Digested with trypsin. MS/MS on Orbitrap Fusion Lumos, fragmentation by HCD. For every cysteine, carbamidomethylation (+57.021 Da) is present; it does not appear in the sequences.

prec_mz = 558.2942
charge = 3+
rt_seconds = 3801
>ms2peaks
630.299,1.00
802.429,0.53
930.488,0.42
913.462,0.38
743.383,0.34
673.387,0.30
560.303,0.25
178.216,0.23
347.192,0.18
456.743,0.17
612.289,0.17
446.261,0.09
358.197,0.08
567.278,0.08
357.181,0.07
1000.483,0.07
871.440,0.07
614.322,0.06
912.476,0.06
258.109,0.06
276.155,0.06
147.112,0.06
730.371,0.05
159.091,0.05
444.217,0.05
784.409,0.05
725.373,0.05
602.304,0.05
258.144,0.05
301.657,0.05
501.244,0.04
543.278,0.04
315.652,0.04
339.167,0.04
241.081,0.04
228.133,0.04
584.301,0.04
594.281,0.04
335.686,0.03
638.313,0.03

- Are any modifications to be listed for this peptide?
  Yes. On the peptide: a diglycine remnant of ubiquitin on K1.

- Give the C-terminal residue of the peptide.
  K = lysine.

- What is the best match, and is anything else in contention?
  K(gg)GGSWIQEINVAEK
ID confidence: 99%

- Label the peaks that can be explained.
  147.112	y1
159.091	Imm-W
228.133	IN internal
258.109	QE internal
258.144	y2-H2O
276.155	y2
315.652	b5²⁺
347.192	y3
444.217	b4
446.261	y4
456.743	y8-H2O²⁺
543.278	y5-NH3
560.303	y5
602.304	a5
612.289	b5-H2O
630.299	b5
673.387	y6
725.373	b6-H2O
743.383	b6
802.429	y7
871.440	b7
912.476	y8-H2O
913.462	y8-NH3
930.488	y8
1000.483	b8

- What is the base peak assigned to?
  That's b5 at m/z 630.299, in other words the first 5 residues (KGGSW), charge 1+.

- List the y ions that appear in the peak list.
  y1, y2, y3, y4, y5, y6, y7 and y8.